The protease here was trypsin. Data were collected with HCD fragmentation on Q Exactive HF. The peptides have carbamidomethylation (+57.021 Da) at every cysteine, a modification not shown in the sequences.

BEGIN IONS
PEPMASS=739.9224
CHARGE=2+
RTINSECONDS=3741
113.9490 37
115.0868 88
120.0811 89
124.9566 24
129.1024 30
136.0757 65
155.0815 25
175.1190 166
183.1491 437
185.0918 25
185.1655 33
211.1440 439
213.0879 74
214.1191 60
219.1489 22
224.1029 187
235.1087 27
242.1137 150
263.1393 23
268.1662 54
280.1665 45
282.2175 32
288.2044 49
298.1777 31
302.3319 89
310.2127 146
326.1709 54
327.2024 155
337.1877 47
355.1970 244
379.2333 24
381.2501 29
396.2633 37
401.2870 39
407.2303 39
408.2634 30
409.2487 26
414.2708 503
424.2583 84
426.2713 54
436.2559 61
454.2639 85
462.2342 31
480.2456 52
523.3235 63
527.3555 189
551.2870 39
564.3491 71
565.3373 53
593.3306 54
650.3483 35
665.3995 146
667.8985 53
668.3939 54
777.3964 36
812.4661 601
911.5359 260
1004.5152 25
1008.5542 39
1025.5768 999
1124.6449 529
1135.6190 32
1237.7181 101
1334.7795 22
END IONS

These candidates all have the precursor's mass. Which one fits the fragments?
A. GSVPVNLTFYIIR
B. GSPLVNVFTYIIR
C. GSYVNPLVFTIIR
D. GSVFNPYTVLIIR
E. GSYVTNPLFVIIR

B, peptide GSPLVNVFTYIIR.

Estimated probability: 99%
Ion assignments:
175.1190 → y1
288.2044 → y2
401.2870 → y3
564.3491 → y4
665.3995 → y5
812.4661 → y6
911.5359 → y7
1025.5768 → y8
1124.6449 → y9
1237.7181 → y10
1334.7795 → y11
667.8985 → y11++
242.1137 → b3
355.1970 → b4
454.2639 → b5
1008.5542 → y8-NH3
224.1029 → b3-H2O
337.1877 → b4-H2O
436.2559 → b5-H2O
551.2870 → b6-NH3
650.3483 → b7-NH3
214.1191 → a3
327.2024 → a4
426.2713 → a5
183.1491 → int PL-CO
185.0918 → int SP
211.1440 → int PL
280.1665 → int SPL-H2O
298.1777 → int SPL
310.2127 → int PLV
424.2583 → int PLVN
462.2342 → int NVFT
523.3235 → int PLVNV
120.0811 → Imm-F
136.0757 → Imm-Y
668.3939 → y11++ iso1